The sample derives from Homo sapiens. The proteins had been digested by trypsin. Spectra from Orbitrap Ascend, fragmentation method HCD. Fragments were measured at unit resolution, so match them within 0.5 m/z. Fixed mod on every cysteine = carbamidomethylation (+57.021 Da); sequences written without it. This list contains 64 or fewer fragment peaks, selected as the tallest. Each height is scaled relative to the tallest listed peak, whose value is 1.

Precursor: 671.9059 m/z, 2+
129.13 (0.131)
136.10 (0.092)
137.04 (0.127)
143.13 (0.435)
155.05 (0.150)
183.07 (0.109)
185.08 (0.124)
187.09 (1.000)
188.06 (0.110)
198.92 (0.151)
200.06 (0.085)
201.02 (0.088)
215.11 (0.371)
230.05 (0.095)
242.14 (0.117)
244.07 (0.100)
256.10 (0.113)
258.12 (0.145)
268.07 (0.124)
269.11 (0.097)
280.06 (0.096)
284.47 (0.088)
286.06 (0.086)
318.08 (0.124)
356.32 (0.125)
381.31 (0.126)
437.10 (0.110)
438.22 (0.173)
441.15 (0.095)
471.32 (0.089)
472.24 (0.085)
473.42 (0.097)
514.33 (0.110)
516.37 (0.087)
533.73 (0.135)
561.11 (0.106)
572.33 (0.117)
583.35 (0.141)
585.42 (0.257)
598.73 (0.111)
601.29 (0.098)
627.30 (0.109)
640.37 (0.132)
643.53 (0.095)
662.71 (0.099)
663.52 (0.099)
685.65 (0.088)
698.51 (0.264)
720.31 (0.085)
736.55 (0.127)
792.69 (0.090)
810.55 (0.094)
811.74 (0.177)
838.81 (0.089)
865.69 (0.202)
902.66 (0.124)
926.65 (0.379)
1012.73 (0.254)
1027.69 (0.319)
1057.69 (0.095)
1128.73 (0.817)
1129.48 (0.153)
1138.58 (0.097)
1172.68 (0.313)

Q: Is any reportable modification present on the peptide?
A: Yes. Present: a heavy SILAC label on K12.

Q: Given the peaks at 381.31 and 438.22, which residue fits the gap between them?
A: Between the peaks lies a gap of 56.91, matching glycine (G), for which the residue mass is 57.02.

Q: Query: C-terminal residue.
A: Lysine, i.e. K.

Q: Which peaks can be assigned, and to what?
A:
- y1 +K(+8), 155.05
- y3 +LL, 381.31
- y4 +G, 438.22
- y5 +F, 585.42
- y6 +L, 698.51
- y8 +DI, 926.65
- y9 +T, 1027.69
- y10 +T, 1128.73
- b2 +TL, 215.11
- b5-H2O, 514.33
- b6-H2O, 627.30
- b10-H2O, 1057.69
- a2, 187.09

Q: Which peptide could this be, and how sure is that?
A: TLTTDILFGLLK(+8) [0.99]